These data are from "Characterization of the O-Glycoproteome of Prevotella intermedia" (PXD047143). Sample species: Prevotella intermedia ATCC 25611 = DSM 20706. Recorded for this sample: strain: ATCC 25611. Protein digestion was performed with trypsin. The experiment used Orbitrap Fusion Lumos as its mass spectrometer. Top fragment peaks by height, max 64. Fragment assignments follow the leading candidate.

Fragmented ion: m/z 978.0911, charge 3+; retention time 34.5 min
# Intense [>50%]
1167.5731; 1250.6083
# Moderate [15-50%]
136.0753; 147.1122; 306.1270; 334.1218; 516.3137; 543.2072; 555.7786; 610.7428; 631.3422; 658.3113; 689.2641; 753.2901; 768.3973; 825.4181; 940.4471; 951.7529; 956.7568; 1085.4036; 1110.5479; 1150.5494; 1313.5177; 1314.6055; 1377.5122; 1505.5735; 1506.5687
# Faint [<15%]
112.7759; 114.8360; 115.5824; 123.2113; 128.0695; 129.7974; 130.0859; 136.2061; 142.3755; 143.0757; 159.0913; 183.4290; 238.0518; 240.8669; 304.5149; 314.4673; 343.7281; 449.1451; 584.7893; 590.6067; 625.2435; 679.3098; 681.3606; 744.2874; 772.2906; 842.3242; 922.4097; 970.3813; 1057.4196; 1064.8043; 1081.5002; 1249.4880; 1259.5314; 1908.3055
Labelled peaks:
147.1122 y1 +K
516.3137 y5
631.3422 y6 +D
768.3973 y7 +H
825.4181 y8 +G
940.4471 y9 +D
1110.5479 y11 +GI
555.7786 y11++
1167.5731 y12 +G
1314.6055 y13 +M[Oxidation]
1081.5002 y20++
334.1218 b2 +M[Oxidation]W
449.1451 b3 +D
842.3242 b7
970.3813 b8 +Q
1085.4036 b9 +D
543.2072 b9++
1377.5122 b11 +YE
689.2641 b11++
1505.5735 b12 +Q
753.2901 b12++
130.0859 y1-NH3
1150.5494 y12-NH3
1250.6083 y13-CH4SO
1313.5177 b11-CH4SO
744.2874 b12-H2O++
306.1270 a2
1057.4196 a9
956.7568 prec-CH4SO+++
136.0753 imm Y
159.0913 imm W
1506.5687 b12 13C
Rank 1: M[Oxidation]WDNAHAQDYEQIM[Oxidation]GGIDGHDVNGVK (99%)
PTMs: oxidation on M1 and oxidation on M14; Monoisotopic mass: 2931.2552 Da; Precursor error: -1.3 ppm; Explained intensity: 72%; Backbone bonds with an ion: 17 of 25; Source protein: DUF2723 domain-containing protein (CLI71_05220, A0A2A6EG61); Protein positions: 459-484; Protein's organism: Prevotella intermedia